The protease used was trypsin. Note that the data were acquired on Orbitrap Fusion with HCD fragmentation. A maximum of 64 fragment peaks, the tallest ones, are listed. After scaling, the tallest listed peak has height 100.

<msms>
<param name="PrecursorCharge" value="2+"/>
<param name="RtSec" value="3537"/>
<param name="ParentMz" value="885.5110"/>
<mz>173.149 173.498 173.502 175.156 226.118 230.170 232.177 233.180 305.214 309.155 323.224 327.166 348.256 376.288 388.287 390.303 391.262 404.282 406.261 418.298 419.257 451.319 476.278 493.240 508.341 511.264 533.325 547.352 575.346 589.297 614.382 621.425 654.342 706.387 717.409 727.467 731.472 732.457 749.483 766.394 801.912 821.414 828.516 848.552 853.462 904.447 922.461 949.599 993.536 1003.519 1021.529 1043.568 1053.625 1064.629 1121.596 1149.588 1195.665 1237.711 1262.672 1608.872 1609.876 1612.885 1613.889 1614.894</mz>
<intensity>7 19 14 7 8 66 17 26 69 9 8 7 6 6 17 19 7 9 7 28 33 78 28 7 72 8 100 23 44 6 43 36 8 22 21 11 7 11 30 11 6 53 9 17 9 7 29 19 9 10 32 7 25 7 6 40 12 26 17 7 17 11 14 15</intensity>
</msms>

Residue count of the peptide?
Its length is 11 residues.

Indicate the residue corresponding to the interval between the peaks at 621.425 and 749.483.
The match is glutamine (Q): gap 128.058, residue mass 128.059.

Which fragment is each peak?
305.21 cleaved tag; 391.26 a1; 419.26 b1; 451.32 y1; 476.28 b2; 508.34 y2; 547.35 a3; 575.35 b3; 621.43 y3; 706.39 b4; 731.47 y4-H2O; 732.46 y4-NH3; 749.48 y4; 821.41 b5; 848.55 y5; 904.45 b6-H2O; 922.46 b6; 949.60 y6; 993.54 a7; 1003.52 b7-H2O; 1021.53 b7; 1064.63 y7; 1121.60 a8; 1149.59 b8; 1195.67 y8; 1262.67 b9

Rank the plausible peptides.
(tmtpro)-NGVMDTVQIGK(tmtpro)
Probability: 90%

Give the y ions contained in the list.
y1, y2, y3, y4, y5, y6, y7 and y8.

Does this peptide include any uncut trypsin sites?
No, none.